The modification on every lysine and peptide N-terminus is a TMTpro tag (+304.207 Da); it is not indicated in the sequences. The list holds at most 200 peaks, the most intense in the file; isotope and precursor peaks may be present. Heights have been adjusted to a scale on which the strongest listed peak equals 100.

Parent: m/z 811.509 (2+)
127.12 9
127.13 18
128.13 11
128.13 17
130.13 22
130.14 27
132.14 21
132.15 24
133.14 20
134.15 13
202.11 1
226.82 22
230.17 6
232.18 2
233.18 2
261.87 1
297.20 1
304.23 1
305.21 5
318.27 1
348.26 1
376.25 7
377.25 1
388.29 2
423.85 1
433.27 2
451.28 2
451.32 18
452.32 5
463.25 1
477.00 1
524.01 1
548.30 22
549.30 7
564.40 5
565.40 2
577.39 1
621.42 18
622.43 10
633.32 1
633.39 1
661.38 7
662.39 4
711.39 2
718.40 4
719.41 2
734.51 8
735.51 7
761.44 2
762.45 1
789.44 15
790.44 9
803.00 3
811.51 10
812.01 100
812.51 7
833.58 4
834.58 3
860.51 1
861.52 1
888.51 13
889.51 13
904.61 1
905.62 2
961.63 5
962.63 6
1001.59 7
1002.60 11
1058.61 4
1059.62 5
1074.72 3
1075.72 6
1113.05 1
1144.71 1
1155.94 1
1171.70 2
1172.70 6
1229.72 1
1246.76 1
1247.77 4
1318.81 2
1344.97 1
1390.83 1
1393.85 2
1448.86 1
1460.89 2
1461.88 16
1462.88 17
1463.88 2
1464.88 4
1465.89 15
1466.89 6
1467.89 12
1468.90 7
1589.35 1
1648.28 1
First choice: AGDIGAVIGLK
Confidence: 0.99
Modified residues: only the fixed ones; Calculated monoisotopic mass: 1621.0060 Da; Cleavages seen: 10 of 10; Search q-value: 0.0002; From protein: Elongation factor G 1 (fusA1, Q6MJ13); Protein's organism: Bdellovibrio bacteriovorus
What each peak is:
  451.32 y1
  564.40 y2
  621.42 y3
  734.51 y4
  833.58 y5
  904.61 y6
  961.63 y7
  1074.72 y8
  1246.76 y10
  376.25 b1
  433.27 b2
  548.30 b3
  661.38 b4
  718.40 b5
  789.44 b6
  888.51 b7
  1001.59 b8
  1058.61 b9
  1171.70 b10
  348.26 a1
  633.39 a4
  761.44 a6
  860.51 a7
  803.00 p-17^2
  811.51 p^2
  305.21 whole tag
  127.12 reporter
  127.13 reporter
  128.13 reporter
  128.13 reporter
  130.13 reporter
  130.14 reporter
  132.14 reporter
  132.15 reporter
  133.14 reporter
  134.15 reporter
  377.25 b1 isotope
  452.32 y1 isotope
  549.30 b3 isotope
  565.40 y2 isotope
  622.43 y3 isotope
  662.39 b4 isotope
  719.41 b5 isotope
  735.51 y4 isotope
  762.45 a6 isotope
  790.44 b6 isotope
  834.58 y5 isotope
  889.51 b7 isotope
  962.63 y7 isotope

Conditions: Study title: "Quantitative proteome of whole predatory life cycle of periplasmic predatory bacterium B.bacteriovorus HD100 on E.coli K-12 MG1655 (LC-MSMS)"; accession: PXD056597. The biological source of the sample is Bdellovibrio bacteriovorus HD100. The sample: strain: HD100 and K-12 MG1655; material: cell pellet; genotype: wild type; medium: Ca/HEPES buffer. The protein sample was treated with trypsin for digestion. Which instrument? Orbitrap Fusion Lumos.